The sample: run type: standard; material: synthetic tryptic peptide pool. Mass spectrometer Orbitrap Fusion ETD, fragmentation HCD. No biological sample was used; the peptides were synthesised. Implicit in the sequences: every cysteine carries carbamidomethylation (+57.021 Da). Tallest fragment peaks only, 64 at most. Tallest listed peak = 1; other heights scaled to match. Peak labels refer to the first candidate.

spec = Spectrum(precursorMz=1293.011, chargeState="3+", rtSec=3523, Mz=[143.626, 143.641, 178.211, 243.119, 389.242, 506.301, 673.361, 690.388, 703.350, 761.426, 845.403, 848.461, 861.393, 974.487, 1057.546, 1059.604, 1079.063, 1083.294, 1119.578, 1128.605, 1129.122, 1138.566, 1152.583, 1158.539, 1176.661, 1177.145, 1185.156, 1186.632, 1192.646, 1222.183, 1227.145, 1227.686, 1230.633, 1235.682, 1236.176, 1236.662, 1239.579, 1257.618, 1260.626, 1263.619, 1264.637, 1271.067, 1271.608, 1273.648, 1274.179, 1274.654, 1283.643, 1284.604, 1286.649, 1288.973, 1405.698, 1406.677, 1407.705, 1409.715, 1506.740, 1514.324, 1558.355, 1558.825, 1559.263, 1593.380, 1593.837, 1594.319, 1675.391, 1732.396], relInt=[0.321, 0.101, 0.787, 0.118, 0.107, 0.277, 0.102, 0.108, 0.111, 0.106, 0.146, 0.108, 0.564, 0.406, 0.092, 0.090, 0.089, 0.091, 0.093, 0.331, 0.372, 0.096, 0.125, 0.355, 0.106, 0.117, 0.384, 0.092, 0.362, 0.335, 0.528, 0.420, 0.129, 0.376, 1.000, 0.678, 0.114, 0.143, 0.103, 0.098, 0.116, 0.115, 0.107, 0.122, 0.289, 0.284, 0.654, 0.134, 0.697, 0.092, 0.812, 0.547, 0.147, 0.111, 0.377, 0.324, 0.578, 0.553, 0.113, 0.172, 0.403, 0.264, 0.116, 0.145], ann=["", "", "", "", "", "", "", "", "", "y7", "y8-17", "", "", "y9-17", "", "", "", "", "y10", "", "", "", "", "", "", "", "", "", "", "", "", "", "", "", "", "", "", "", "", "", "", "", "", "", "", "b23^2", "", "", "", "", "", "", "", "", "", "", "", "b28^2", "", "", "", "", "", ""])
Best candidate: QNLKLVLQRALQDTPEVDEGGGWLPQETLELSGSR [tentative]
Observed mass: 3876.011 Da